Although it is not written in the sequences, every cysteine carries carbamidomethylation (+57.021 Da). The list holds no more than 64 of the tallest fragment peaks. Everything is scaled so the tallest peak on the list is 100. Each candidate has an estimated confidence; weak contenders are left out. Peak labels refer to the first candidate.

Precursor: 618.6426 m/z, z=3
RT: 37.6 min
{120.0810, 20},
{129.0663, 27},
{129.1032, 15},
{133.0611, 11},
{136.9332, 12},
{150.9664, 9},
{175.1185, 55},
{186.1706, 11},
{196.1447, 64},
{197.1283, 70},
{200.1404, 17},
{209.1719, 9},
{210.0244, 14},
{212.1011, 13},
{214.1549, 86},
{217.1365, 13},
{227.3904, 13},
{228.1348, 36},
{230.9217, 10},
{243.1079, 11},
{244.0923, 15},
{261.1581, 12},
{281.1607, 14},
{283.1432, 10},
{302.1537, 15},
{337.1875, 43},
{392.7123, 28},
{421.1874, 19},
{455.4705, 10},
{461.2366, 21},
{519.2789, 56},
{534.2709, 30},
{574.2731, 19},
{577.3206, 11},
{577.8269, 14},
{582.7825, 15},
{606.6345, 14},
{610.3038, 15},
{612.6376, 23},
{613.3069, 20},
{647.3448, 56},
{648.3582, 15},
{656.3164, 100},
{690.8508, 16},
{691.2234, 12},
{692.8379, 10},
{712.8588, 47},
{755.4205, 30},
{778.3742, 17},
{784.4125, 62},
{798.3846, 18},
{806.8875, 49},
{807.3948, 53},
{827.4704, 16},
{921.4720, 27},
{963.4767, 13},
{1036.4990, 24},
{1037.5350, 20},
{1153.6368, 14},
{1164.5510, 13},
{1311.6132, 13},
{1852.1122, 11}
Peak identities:
175.1185,y1 +R
421.1874,y3 +MD
534.2709,y4 +L
784.4125,y6 +HL
392.7123,y6²⁺
921.4720,y7 +H
461.2366,y7²⁺
1036.4990,y8 +D
1164.5510,y9 +Q
582.7825,y9²⁺
1311.6132,y10 +F
656.3164,y10²⁺
712.8588,y11²⁺ +I
778.3742,y12²⁺ +M
806.8875,y13²⁺ +G
574.2731,y9-NH3²⁺
798.3846,y13-NH3²⁺
281.1607,b3-H2O
214.1549,a2
612.6376,precursor-H2O³⁺
244.0923,int QD
261.1581,int IF
302.1537,int IGM
120.0810,immonium F
807.3948,y13²⁺ M+1
Possible peptides:
- QIGMIFQDHHLLMDR (confidence 0.99)
Mods: none; Matched intensity: 51%; Protein match: Cell division ATP-binding protein FtsE (ftsE, P0A9R9); Position in protein: 80-94; Residues the ladder does not order: Q1-I2, H10-L11, M13-D14

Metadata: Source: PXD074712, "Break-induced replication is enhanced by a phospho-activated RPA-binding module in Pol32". The study covers Escherichia coli and Saccharomyces cerevisiae. Sample details: material: recombinant Trx-Pol32 RBM (aa 248-264) fusion protein expressed in E. coli; treatment: in vitro kinase reaction with TAP-tagged Cka2. Digestion protease: trypsin. Spectra were recorded on Orbitrap Exploris 480 using HCD fragmentation.